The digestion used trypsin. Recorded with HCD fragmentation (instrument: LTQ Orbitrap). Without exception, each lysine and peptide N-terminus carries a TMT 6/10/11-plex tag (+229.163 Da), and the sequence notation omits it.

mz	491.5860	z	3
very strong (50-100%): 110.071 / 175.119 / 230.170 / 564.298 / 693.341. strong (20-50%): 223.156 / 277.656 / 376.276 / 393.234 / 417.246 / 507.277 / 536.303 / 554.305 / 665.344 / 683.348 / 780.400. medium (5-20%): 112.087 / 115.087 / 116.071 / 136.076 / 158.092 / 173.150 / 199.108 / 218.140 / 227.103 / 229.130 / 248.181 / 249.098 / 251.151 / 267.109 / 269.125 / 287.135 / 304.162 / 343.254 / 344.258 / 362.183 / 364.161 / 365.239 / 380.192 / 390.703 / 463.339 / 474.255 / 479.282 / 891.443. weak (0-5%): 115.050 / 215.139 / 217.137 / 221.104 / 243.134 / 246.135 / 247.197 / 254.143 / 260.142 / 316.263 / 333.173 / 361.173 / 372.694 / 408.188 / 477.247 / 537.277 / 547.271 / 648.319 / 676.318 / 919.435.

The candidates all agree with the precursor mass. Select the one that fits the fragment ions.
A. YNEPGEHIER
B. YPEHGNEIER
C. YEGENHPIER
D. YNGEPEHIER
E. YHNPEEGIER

D

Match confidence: good, 90%
Matched peaks: 110.07 is immonium H | 112.09 is immonium R-NH3 | 136.08 is immonium Y | 158.09 is y1-NH3+ | 175.12 is y1+ | 199.11 is internal EP-CO | 215.14 is internal IE-CO | 223.16 is internal HI-CO | 227.10 is internal EP | 230.17 is whole tag | 243.13 is internal IE | 249.10 is internal EH-H2O | 251.15 is internal HI | 267.11 is internal EH | 277.66 is y4++ | 287.14 is y2-NH3+ | 304.16 is y2+ | 333.17 is y5-H2O++ | 362.18 is internal EHI-H2O | 364.16 is internal PEH | 365.24 is a1+ | 380.19 is internal EHI | 390.70 is y6++ | 393.23 is b1+ | 417.25 is y3+ | 477.25 is internal PEHI | 479.28 is a2+ | 507.28 is b2+ | 536.30 is a3+ | 537.28 is y4-NH3+ | 547.27 is b3-NH3+ | 554.31 is y4+ | 564.30 is b3+ | 665.34 is a4+ | 676.32 is b4-NH3+ | 683.35 is y5+ | 693.34 is b4+ | 780.40 is y6+ | 891.44 is a6+ | 919.44 is b6+